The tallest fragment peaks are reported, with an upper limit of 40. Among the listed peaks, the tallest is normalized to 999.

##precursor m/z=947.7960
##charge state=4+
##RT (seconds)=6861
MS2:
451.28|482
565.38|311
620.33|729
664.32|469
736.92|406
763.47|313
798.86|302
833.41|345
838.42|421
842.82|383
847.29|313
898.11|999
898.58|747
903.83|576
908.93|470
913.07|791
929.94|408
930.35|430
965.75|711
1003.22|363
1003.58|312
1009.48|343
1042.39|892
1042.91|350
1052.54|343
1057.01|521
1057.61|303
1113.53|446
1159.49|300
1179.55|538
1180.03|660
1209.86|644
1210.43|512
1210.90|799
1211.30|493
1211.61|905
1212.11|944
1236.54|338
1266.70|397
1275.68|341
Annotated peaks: 451.28 -> y1 +K(tmtpro), 565.38 -> y2 +N, 664.32 -> y3 +V, 763.47 -> y4 +V, 842.82 -> y13²⁺, 1057.01 -> y17²⁺, 1113.53 -> y18²⁺ +I, 1275.68 -> y21²⁺ +PLL, 1042.91 -> y24³⁺ +SGK(tmtpro), 620.33 -> b6²⁺, 1052.54 -> b14²⁺
Sequences that fit:
  (tmtpro)-VMQSGK(tmtpro)PLLIIAEDVEGEALSTLVVNK(tmtpro) with a sodium ion in place of a proton (+21.982 Da) (unlocalised) [40%]

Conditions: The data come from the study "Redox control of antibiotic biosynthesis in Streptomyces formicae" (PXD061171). Organism: Streptomyces formicae. Recorded for this sample: material: whole-cell biomass; medium: SFM agar; time: 5 days growth. Peptides were produced with trypsin as the protease. The instrument in this experiment was Orbitrap Eclipse; ions were fragmented by CID. MS2 resolution: low (0.5 m/z tolerance).